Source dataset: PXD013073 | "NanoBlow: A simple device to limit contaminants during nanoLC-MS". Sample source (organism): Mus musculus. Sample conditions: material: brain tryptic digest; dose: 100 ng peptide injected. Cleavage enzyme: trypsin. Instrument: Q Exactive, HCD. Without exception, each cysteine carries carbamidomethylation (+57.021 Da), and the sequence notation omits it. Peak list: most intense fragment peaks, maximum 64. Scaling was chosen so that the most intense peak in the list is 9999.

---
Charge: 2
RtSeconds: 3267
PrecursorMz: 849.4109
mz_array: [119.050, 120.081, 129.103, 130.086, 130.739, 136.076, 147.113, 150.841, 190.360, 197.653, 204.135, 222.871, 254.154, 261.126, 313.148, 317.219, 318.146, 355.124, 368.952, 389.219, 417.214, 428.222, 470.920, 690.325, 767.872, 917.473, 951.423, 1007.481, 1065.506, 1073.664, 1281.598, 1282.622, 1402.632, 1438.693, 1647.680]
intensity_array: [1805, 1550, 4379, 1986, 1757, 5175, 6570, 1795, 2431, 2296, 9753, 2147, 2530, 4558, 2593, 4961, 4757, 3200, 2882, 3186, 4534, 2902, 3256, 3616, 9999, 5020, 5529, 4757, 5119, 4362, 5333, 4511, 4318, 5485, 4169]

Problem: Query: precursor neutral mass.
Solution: Using (m/z − 1.00728) × 2, the mass is 1696.807 Da.

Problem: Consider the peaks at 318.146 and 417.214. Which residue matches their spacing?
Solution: The two peaks differ by 99.068; this matches valine (V), residue mass 99.068.

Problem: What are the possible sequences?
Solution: YPGVSNYQVEEDIGK [99%]

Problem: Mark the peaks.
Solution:
y14++	767.872
y2	204.135
y1	147.113
y11	1281.598
imm. Y	136.076
y3	317.219
b3	318.146
b2	261.126
b4	417.214
y1-H2O	129.103
y6	690.325
a4	389.219
y1-NH3	130.086